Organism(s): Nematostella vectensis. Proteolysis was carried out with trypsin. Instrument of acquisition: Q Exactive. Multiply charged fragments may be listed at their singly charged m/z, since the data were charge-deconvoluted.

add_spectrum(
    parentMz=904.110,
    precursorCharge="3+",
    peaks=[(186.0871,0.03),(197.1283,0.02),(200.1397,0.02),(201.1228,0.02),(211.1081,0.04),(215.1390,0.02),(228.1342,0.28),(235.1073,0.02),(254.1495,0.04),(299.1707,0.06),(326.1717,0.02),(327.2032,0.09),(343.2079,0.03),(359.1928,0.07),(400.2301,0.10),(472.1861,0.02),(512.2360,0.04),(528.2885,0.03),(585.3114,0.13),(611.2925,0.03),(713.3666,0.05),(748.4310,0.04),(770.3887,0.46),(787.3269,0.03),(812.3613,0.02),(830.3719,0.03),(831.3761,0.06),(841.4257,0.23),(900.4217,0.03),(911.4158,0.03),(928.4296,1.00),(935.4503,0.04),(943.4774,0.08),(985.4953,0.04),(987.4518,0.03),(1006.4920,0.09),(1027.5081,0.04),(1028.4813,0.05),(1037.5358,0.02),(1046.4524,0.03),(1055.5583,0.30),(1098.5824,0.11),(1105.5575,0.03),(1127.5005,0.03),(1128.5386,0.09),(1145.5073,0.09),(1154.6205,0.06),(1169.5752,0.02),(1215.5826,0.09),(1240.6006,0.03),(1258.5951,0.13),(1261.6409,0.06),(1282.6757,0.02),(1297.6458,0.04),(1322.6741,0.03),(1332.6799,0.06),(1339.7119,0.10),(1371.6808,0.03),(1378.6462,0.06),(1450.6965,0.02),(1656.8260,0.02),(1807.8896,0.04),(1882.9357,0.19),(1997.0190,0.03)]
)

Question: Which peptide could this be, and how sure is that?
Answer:
* VQVPVEADFLYAYSTVPGYYSWR - 99%

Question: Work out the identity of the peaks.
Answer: 928.4296 y7; 228.1342 b2; 1098.5824 b10; 1215.5826 y10; 1128.5386 y9; 327.2032 b3; 1261.6409 b11; 1332.6799 b12; 831.3761 y6; 1378.6462 y11; 254.1495 internal-VPG; 512.2360 internal-PVEAD; 1027.5081 y8; 985.4953 b9; 211.1081 b2-NH3; 611.2925 y4; 235.1073 internal-YA; 201.1228 internal-TV; 200.1397 a2; 326.1717 internal-PVE; 197.1283 internal-VP

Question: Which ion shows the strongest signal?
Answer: The signal at m/z 928.4296 corresponds to y7, namely the last 7 residues (PGYYSWR), charge 1+.

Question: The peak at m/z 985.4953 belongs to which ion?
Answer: The peak at m/z 985.4953 is assigned to b9, which represents the first 9 residues (VQVPVEADF), charge 1+.